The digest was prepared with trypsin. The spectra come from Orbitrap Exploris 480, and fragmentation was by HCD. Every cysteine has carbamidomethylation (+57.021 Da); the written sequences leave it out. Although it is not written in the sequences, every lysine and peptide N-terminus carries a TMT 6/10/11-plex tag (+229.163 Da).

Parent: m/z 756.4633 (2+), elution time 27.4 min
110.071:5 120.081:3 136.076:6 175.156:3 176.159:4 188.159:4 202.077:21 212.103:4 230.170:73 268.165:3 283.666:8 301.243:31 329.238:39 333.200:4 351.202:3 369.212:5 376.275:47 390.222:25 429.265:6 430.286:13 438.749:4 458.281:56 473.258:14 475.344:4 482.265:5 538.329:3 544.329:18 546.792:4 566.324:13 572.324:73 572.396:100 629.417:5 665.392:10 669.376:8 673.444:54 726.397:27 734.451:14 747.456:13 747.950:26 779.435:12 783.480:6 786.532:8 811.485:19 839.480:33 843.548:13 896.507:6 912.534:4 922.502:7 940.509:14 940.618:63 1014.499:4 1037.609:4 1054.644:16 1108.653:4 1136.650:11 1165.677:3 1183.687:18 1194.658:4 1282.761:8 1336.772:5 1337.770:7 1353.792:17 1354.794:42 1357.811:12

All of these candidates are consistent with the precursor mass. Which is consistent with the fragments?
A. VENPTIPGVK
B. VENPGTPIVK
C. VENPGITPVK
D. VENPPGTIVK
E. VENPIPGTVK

C, VENPGITPVK.

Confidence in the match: 99%
Assigned peaks: [(376.275, "y1"), (475.344, "y2"), (572.396, "y3"), (673.444, "y4"), (786.532, "y5"), (843.548, "y6"), (1054.644, "y8"), (1183.687, "y9"), (329.238, "b1"), (458.281, "b2"), (572.324, "b3"), (669.376, "b4"), (726.397, "b5"), (839.480, "b6"), (1136.650, "b9"), (1037.609, "y8-NH3"), (1165.677, "y9-H2O"), (301.243, "a1"), (430.286, "a2"), (544.329, "a3"), (811.485, "a6"), (1108.653, "a9"), (747.456, "precursor-H2O++"), (747.950, "precursor-NH3++"), (212.103, "internal-NP"), (268.165, "internal-PGI"), (369.212, "internal-PGIT"), (230.170, "intact tag")]